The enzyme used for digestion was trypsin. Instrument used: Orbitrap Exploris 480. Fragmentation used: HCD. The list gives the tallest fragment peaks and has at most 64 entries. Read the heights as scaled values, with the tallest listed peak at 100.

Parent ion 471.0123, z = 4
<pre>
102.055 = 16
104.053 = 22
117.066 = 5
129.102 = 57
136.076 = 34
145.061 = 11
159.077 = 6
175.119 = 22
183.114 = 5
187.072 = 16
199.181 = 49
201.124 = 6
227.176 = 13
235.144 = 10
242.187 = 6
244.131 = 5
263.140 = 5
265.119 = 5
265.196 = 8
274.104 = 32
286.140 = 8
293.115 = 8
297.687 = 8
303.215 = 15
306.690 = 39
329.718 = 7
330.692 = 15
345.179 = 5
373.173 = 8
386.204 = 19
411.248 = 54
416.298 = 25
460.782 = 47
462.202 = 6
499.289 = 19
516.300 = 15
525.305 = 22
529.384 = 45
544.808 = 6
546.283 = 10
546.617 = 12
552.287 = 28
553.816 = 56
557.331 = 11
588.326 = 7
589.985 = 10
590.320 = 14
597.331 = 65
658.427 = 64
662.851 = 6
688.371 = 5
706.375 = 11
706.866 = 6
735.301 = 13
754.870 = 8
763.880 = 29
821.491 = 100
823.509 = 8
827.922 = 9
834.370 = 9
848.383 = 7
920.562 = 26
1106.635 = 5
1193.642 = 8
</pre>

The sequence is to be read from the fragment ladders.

Given a precursor m/z of 471.0123 and a charge of 4+, the neutral mass equals 1880.020 Da.

Start at 19.018 (water plus a proton) and follow the y series from the C-terminus:
y1 175.119: +156.101 = R
y2 303.215: +128.096 = K
y3 416.298: +113.083 = L/I
y4 529.384: +113.086 = L/I
y5 658.427: +129.043 = E
y6 821.491: +163.064 = Y
y7 920.562: +99.071 = V
y ion 1106.635: +186.073 = a gap, perhaps W, or A + D, or E + G
From the last y ion to the whole peptide (MH+): 774.39 = a stretch of undetermined residues

b ions in order from the N-terminus, measured from a proton (1.007):
b2 227.176: +226.169 = maybe L/I + L/I
b ion 557.331: +330.155 = a stretch of undetermined residues
b ion 688.371: +131.040 = M

b 688.371 plus y 1106.635 differs from the neutral mass plus two protons by 87.03 = S

Combined: [226.169][330.155]MS[186.073]VYELLKR. These steps give only the mass of each gap. L stands for leucine or isoleucine, which have the same mass.

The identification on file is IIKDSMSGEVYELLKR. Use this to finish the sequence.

II weighs 226.168, for the gap of 226.169.
KDS weighs 330.154, for the gap of 330.155.
GE weighs 186.064, for the gap of 186.073.
Peptide mass: 1880.008 Da (calculated).

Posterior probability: 99%
Fragment annotation: 102.055 imm. E | 104.053 imm. M | 117.066 int SG-CO | 136.076 imm. Y | 145.061 int SG | 159.077 int GE-CO | 175.119 y1 | 187.072 int GE | 199.181 a2 | 227.176 b2 | 235.144 int VY-CO | 242.187 int IK | 244.131 int KD | 263.140 int VY | 265.119 int YE-CO | 265.196 y4²⁺ | 274.104 int SGE | 286.140 int GEV | 293.115 int YE | 303.215 y2 | 329.718 y5²⁺ | 373.173 int SGEV | 411.248 y6²⁺ | 416.298 y3 | 460.782 y7²⁺ | 462.202 int KDSM | 516.300 y8-H2O²⁺ | 525.305 y8²⁺ | 529.384 y4 | 544.808 y9-H2O²⁺ | 552.287 y14³⁺ | 553.816 y9²⁺ | 557.331 b5 | 588.326 y10-H2O²⁺ | 589.985 y15³⁺ | 590.320 y15³⁺+i | 597.331 y10²⁺ | 658.427 y5 | 662.851 y11²⁺ | 688.371 b6 | 706.375 y12²⁺ | 754.870 y13-H2O²⁺ | 763.880 y13²⁺ | 821.491 y6 | 827.922 y14²⁺ | 920.562 y7 | 1106.635 y9 | 1193.642 y10